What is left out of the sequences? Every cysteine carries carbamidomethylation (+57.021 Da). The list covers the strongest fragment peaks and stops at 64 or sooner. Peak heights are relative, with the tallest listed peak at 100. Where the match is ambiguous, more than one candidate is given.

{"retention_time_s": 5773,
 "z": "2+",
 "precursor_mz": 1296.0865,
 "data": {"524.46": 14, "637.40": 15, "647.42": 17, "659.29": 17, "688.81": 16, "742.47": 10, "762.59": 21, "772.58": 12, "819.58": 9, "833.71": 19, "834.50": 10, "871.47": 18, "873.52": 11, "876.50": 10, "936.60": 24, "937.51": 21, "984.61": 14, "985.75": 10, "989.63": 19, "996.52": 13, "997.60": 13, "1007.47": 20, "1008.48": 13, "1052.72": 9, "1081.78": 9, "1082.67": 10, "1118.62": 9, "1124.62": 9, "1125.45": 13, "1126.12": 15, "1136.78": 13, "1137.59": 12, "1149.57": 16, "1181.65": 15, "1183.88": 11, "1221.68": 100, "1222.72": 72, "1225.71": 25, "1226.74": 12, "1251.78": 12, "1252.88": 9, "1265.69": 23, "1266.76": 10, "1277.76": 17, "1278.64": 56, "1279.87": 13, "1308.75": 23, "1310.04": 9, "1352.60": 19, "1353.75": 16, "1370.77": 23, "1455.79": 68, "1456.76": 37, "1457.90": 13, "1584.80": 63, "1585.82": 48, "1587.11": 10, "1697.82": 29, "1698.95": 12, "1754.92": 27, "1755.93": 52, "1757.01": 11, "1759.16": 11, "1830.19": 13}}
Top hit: AETFCDLGLEFSPQYADLWSNK (firm, 99%)
Modifications: only the fixed ones | Elemental formula: C117H167N27O38S | Theoretical neutral mass: 2590.1686 Da | Mass error: -3.9 ppm | From protein: Tetratricopeptide repeat protein (MXAN_2465, Q1D9I8) | Position in protein: 9-30 | Organism: Myxococcus xanthus
Peak assignments: 647.42: y5; 762.59: y6; 876.50: b8-H2O; 996.52: y8; 1007.47: b9; 1008.48: b9 isotope; 1118.62: b10-H2O; 1124.62: y9; 1136.78: y19-H2O²⁺ or b10; 1221.68: y10; 1222.72: y10 isotope; 1265.69: b11-H2O; 1266.76: b11-H2O isotope; 1308.75: y11; 1352.60: b12-H2O; 1353.75: b12-H2O isotope; 1370.77: b12; 1455.79: y12; 1456.76: y12 isotope; 1584.80: y13; 1585.82: y13 isotope; 1697.82: y14; 1698.95: y14 isotope; 1754.92: y15

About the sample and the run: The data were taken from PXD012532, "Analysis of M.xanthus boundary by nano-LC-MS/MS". Organism(s): Myxococcus xanthus DK 1622. Sample conditions: strain: DK1622; material: colony cells from interaction zone; medium: CTT agar (1.5%); pairing: wild type with wild type (non-boundary); genotype: wild type. Protein digestion was performed with trypsin. Spectra from LTQ Orbitrap Velos, fragmentation method CID. Fragment m/z values are accurate only to about 0.5.